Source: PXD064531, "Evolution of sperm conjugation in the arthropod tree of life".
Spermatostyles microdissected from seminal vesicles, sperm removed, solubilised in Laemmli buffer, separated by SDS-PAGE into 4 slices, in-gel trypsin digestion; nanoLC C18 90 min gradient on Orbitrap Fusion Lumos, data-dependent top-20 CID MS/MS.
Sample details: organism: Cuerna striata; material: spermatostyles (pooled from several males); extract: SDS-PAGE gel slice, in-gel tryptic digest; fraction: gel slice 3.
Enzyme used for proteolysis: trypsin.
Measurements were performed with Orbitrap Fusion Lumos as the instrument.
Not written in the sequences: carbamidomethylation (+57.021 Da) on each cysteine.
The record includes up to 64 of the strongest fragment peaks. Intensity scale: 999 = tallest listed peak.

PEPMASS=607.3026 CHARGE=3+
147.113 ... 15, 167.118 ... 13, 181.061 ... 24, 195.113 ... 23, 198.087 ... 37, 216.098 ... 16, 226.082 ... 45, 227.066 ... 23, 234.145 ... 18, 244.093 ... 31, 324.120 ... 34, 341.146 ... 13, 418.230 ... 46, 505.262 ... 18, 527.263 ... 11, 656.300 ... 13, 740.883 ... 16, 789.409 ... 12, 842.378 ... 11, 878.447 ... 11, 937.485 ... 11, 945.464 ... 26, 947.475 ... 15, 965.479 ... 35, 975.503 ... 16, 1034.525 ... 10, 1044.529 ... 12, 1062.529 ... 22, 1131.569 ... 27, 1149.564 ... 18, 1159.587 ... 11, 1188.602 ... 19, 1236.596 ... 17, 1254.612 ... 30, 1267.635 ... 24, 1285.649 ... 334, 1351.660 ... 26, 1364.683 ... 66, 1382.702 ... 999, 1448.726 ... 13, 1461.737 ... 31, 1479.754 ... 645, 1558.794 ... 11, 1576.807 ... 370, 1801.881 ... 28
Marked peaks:
* 147.11 = y1
* 234.15 = y2
* 418.23 = y4
* 505.26 = y5
* 945.46 = y10
* 1188.60 = y12
* 1285.65 = y13
* 1382.70 = y14
* 1479.75 = y15
* 1576.81 = y16
* 244.09 = b2
* 341.15 = b3
* 1267.64 = y13-H2O
* 1364.68 = y14-H2O
* 1461.74 = y15-H2O
* 1558.79 = y16-H2O
* 226.08 = b2-H2O
* 227.07 = b2-NH3
* 324.12 = b3-NH3
* 216.10 = a2
* 167.12 = internal-PP-CO
* 195.11 = internal-PP
Best candidate: QDPPPPSRPSAGQSPSSK
Match confidence: firm, 99%
Lower-ranked matches: none in contention
Error: -0.0 ppm | Matched intensity: 87% | Bond coverage: 10 of 17 | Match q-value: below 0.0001 | Protein match: Peptidase M41 FtsH extracellular domain-containing protein (g.2611, A0A1B6FCD8) | Position in protein: 91-108 | Observed mass: 1818.886 Da